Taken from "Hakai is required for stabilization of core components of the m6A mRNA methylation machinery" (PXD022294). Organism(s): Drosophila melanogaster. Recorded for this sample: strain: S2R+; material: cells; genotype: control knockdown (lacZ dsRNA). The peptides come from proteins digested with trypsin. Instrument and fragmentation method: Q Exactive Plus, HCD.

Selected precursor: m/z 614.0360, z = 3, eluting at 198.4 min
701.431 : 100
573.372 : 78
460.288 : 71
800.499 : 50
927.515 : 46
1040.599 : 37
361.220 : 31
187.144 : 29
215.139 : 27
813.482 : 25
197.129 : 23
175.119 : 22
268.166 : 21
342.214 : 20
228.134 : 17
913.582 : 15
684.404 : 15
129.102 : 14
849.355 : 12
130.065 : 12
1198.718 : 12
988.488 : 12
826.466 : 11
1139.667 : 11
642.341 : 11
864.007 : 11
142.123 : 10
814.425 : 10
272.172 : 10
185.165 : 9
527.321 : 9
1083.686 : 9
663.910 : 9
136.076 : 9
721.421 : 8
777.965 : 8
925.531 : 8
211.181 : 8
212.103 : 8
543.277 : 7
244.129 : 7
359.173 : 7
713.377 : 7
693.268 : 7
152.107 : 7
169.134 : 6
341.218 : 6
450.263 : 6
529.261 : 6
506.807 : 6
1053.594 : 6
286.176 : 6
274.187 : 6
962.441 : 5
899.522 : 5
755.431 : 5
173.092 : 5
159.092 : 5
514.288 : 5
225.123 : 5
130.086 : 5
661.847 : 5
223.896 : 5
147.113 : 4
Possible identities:
1) LTALDKDGLLVQLVSVR	almost certain
Theoretical neutral mass: 1839.0829 Da | Precursor mass error: +1.7 ppm | Explained intensity: 75% | Backbone bonds with an ion: 16 of 16 | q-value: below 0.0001 | Measured neutral mass: 1839.086 Da | Residues the ladder does not order: none
Fragment matches: 175.119 = y1, 274.187 = y2, 361.220 = y3, 460.288 = y4, 573.372 = y5, 701.431 = y6, 800.499 = y7, 913.582 = y8, 1083.686 = y10, 1198.718 = y11, 663.910 = y12 2+, 721.421 = y13 2+, 777.965 = y14 2+, 813.482 = y15 2+, 864.007 = y16 2+, 215.139 = b2, 286.176 = b3, 514.288 = b5, 814.425 = b8, 927.515 = b9, 1040.599 = b10, 1139.667 = b11, 684.404 = y6-NH3, 342.214 = y6-H2O 2+, 197.129 = b2-H2O, 268.166 = b3-H2O, 187.144 = a2, 899.522 = a9, 173.092 = int TA, 228.134 = int VQ, 244.129 = int DK, 341.218 = int LVQ